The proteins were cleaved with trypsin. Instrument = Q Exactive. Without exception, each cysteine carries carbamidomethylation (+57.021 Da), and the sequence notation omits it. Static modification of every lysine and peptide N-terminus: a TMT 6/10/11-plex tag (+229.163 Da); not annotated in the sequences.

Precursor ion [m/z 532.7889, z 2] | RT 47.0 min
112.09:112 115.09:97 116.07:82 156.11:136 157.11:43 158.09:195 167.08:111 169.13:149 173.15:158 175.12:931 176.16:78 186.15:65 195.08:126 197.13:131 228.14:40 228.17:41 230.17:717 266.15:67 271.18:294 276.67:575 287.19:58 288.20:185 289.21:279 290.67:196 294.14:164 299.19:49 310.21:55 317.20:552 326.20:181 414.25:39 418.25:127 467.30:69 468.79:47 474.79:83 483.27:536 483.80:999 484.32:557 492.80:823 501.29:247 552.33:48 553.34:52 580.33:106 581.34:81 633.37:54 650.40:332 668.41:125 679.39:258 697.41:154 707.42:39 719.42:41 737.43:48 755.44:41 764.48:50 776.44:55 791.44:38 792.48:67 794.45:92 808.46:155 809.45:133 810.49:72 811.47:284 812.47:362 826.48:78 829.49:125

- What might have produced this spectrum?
  SPS(+79.97)PVLR
Posterior probability: 99%

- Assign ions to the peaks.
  {"483.80": "precursor-H3PO4²⁺", "175.12": "y1", "230.17": "intact tag", "484.32": "y4", "317.20": "b1", "483.27": "b3-H3PO4", "650.40": "y6-H3PO4", "271.18": "y2-NH3", "289.21": "a1", "679.39": "b5-H3PO4", "158.09": "y1-NH3", "288.20": "y2", "169.13": "int. PV-CO", "197.13": "int. PV", "112.09": "immonium R-NH3", "580.33": "b4-H3PO4", "467.30": "y4-NH3", "792.48": "b6-H3PO4", "310.21": "int. PVL", "553.34": "y5-H3PO4", "157.11": "y1-H2O", "414.25": "b2"}

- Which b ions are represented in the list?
  b1 and b2.

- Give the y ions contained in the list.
  y1, y2 and y4.